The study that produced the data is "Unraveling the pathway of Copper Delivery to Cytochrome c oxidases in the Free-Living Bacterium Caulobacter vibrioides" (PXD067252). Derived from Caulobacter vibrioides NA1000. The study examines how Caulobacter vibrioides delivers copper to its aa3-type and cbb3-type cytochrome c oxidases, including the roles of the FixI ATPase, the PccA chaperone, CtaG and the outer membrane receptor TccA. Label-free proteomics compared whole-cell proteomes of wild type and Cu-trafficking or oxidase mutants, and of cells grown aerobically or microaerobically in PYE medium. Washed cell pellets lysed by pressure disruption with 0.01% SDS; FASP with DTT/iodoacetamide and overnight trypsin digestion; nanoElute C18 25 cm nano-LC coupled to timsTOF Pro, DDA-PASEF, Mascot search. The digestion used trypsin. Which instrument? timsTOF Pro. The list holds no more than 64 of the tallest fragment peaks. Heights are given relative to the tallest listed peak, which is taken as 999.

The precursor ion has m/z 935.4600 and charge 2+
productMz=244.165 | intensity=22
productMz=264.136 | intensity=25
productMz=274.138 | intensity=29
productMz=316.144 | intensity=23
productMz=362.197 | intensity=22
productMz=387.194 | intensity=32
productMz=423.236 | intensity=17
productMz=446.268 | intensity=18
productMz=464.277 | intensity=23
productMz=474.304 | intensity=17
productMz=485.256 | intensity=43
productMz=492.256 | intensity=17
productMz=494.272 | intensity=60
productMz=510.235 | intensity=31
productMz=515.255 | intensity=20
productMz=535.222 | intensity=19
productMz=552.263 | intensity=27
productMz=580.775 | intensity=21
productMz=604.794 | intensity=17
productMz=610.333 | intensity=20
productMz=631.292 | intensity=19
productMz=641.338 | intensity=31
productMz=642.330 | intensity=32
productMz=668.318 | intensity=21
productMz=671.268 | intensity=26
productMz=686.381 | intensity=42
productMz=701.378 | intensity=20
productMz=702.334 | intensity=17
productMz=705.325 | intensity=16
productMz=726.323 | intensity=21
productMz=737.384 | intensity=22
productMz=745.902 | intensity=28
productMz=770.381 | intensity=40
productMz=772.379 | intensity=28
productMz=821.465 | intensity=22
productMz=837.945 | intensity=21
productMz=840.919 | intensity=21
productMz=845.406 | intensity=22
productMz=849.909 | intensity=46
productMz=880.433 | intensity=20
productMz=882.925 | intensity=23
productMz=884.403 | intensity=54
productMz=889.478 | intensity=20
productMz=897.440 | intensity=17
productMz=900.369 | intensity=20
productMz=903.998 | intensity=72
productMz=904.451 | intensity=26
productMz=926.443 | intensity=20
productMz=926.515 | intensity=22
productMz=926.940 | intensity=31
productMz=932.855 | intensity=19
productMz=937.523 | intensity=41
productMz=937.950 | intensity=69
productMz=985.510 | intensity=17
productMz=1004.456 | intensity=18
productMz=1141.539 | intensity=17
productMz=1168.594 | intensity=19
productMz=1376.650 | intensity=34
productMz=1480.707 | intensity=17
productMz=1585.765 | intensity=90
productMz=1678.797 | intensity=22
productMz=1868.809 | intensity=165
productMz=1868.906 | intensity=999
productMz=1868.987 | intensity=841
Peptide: TAIHAFEDAPMPDLVSR (90%)
PTMs: none
Precursor error: -1.9 ppm
Intensity explained: 8%
Protein match: Cyclopropane fatty acid synthase-like protein (CCNA_02684, A0A0H3CCT6)
Taxon: Caulobacter vibrioides
Neutral mass: 1868.905 Da
Order taken from the database: T1-H4, A9-M11, P12-D13, L14-R17
Interpreted peaks:
| m/z | ion |
|---|---|
| 423.236 | b4 |
| 474.304 | y4 |
| 494.272 | b5 |
| 641.338 | b6 |
| 686.381 | y6 |
| 770.381 | b7 |
| 897.440 | y8-NH3 |
| 926.940 | p-NH3++ |
| 985.510 | y9 |
| 1376.650 | y12 |